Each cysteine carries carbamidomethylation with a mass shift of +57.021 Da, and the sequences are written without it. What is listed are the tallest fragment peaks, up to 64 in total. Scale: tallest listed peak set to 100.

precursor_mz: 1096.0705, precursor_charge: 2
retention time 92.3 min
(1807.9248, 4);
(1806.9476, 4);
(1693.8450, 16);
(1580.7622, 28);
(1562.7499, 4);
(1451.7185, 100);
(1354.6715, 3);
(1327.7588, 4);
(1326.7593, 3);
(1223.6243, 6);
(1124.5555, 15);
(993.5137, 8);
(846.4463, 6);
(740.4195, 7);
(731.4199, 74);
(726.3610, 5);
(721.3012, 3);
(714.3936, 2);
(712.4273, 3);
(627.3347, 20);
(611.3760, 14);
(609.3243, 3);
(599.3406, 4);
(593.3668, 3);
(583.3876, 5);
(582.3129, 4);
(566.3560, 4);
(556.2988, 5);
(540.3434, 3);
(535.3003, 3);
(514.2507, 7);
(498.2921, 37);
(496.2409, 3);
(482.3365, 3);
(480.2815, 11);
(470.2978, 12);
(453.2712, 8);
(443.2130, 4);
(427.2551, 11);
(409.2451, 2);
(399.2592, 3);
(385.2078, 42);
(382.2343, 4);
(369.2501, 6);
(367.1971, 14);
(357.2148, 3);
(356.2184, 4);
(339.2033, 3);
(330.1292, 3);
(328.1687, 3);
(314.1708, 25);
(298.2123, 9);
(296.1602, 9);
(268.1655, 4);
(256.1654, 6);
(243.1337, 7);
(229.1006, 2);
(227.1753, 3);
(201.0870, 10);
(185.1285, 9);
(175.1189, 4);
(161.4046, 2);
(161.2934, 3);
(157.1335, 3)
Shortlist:
  EAIALLEPMVMFDPVNFVR (confidence 99%)
Modified residues: none
Molecular formula: C101H159N23O27S2
Precursor mass error: +2.2 ppm
Taxon: Psylliodes chrysocephalus
Marked peaks:
(1807.9248, 4) (n/a);
(1806.9476, 4) (n/a);
(1693.8450, 16) (y14);
(1580.7622, 28) (y13);
(1562.7499, 4) (y13-H2O);
(1451.7185, 100) (y12);
(1354.6715, 3) (y11);
(1327.7588, 4) (n/a);
(1326.7593, 3) (n/a);
(1223.6243, 6) (y10);
(1124.5555, 15) (y9);
(993.5137, 8) (y8);
(846.4463, 6) (y7);
(740.4195, 7) (b7);
(731.4199, 74) (y6);
(726.3610, 5) (y12 2+);
(721.3012, 3) (internal-PMVMFD);
(714.3936, 2) (y6-NH3);
(712.4273, 3) (a7);
(627.3347, 20) (n/a);
(611.3760, 14) (b6);
(609.3243, 3) (n/a);
(599.3406, 4) (n/a);
(593.3668, 3) (b6-H2O);
(583.3876, 5) (n/a);
(582.3129, 4) (n/a);
(566.3560, 4) (n/a);
(556.2988, 5) (n/a);
(540.3434, 3) (n/a);
(535.3003, 3) (y4);
(514.2507, 7) (n/a);
(498.2921, 37) (b5);
(496.2409, 3) (n/a);
(482.3365, 3) (n/a);
(480.2815, 11) (b5-H2O);
(470.2978, 12) (a5);
(453.2712, 8) (internal-LLEP);
(443.2130, 4) (n/a);
(427.2551, 11) (internal-ALLE);
(409.2451, 2) (n/a);
(399.2592, 3) (n/a);
(385.2078, 42) (b4);
(382.2343, 4) (n/a);
(369.2501, 6) (internal-AIAL);
(367.1971, 14) (b4-H2O);
(357.2148, 3) (a4);
(356.2184, 4) (internal-LLE);
(339.2033, 3) (n/a);
(330.1292, 3) (n/a);
(328.1687, 3) (internal-PMV);
(314.1708, 25) (b3);
(298.2123, 9) (internal-IAL);
(296.1602, 9) (b3-H2O);
(268.1655, 4) (n/a);
(256.1654, 6) (internal-AIA);
(243.1337, 7) (internal-LE);
(229.1006, 2) (internal-PM);
(227.1753, 3) (internal-LL);
(201.0870, 10) (b2);
(185.1285, 9) (internal-AI);
(175.1189, 4) (y1);
(161.4046, 2) (n/a);
(161.2934, 3) (n/a);
(157.1335, 3) (internal-AI-CO)

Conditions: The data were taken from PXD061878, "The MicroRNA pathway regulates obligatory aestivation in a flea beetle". This sample is of Psylliodes chrysocephalus origin. Conditions of this sample: material: whole body, adult females (pool of 4). Protease for the digest: trypsin. The peptide ions were fragmented by HCD; the mass spectrometer was Q Exactive.